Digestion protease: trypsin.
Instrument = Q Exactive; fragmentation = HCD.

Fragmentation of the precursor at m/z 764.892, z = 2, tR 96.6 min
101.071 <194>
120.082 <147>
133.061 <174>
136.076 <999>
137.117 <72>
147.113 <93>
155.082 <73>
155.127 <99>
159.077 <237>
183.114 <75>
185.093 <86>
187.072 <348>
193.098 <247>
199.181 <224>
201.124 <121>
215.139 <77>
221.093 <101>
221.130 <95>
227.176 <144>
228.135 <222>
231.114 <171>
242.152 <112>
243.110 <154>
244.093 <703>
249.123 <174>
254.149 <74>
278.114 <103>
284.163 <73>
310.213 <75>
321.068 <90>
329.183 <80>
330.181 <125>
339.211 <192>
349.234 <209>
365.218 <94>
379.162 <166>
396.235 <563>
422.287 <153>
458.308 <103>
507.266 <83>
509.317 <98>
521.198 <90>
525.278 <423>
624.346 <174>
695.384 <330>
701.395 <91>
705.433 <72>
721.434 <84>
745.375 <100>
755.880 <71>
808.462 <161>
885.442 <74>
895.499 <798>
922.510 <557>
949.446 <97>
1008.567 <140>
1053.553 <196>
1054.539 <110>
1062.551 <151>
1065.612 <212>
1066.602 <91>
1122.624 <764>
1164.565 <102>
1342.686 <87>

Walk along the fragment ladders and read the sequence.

The precursor ion (m/z 764.892, charge 2+) has a neutral mass of 1527.769 Da.

y series, reading in from the C-terminus, initial value water plus a proton (19.018):
y1 155.127: +136.109 = K(+8.01)
y3 339.211: +184.084 = perhaps P + S (order unknown)
y4 396.235: +57.024 = G
y5 525.278: +129.043 = E
y6 624.346: +99.068 = V
y7 695.384: +71.038 = A
y8 808.462: +113.078 = L/I
y9 895.499: +87.037 = S
y10 1008.567: +113.068 = L/I
y? 1122.624: +114.057 = possibly N, or G + G
Step from the final y ion to the whole peptide (MH+): 406.15 = residues not identified by this step

Starting from a proton (1.007), the b series reads from the N-terminus:
b? 187.072: +186.065 = perhaps W, or A + D, or E + G (order unknown)
b? 244.093: +57.021 = G
b? 521.198: +277.105 = perhaps N + Y (order unknown)

Between the cleavages of b 244.093 and y 1122.624, by the precursor mass: 163.07 = Y

Partial sequence: [186.065]GY[114.057]LSLAVEG[184.084]K(+8.01). Read L as L or I.

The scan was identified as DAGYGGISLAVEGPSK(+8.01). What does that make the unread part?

DA weighs 186.064, for the gap of 186.065.
GG weighs 114.043, for the gap of 114.057.
PS weighs 184.085, for the gap of 184.084.
Its calculated mass is 1527.766 Da, and the precursor gives 1527.769.

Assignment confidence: 0.99
What each peak is:
136.076: Y immonium
137.117: y(1)-H2O+
155.082: GP internal
155.127: y(1)+
159.077: a(2)+
183.114: IS-H2O internal
185.093: PS internal
187.072: b(2)+
193.098: GY-CO internal
201.124: IS internal
221.093: GY internal
228.135: GGI internal
244.093: b(3)+
278.114: GYG internal
339.211: y(3)+
396.235: y(4)+
507.266: y(5)-H2O+
521.198: b(6)+
525.278: y(5)+
624.346: y(6)+
695.384: y(7)+
755.880: parent-H2O++
808.462: y(8)+
895.499: y(9)+
1008.567: y(10)+
1065.612: y(11)+
1122.624: y(12)+